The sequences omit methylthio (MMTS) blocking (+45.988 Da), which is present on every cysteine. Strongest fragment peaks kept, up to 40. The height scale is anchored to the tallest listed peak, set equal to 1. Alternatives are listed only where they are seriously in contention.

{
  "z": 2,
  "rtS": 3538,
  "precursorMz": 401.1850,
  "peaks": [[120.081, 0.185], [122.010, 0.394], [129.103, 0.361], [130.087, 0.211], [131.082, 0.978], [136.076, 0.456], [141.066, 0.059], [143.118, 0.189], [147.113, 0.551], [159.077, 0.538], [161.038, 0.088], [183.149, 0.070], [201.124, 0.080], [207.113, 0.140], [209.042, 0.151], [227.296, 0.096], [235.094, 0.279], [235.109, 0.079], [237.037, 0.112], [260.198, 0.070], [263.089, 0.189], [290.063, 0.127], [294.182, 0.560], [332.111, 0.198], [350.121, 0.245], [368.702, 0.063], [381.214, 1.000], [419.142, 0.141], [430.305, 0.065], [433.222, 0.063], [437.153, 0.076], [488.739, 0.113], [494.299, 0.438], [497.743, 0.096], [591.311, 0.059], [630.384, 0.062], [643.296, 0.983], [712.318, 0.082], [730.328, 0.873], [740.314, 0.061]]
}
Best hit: ASCISFK 99%
Modifications: only the fixed ones; Chemical formula: C34H56N8O10S2; Precursor mass error: -0.8 ppm; Bonds covered: 6 of 6; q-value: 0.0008; Order not fixed by the main ion series: none
Ions assigned: 120.081: immonium F | 129.103: y1-H2O | 130.087: y1-NH3 | 131.082: a2 | 141.066: b2-H2O | 147.113: y1 | 159.077: b2 | 201.124: int IS | 207.113: int SF-CO | 209.042: int SC-CO | 235.094: int CI-CO | 235.109: int SF | 237.037: int SC | 263.089: int CI | 290.063: b3-H2O | 294.182: y2 | 332.111: int SCI-H2O | 350.121: int SCI | 381.214: y3 | 437.153: int SCIS | 494.299: y4 | 643.296: y5 | 712.318: y6-H2O | 730.328: y6

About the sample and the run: Material from Arabidopsis thaliana was analysed. Digested with trypsin. Run on Orbitrap Exploris 480, fragmented with HCD.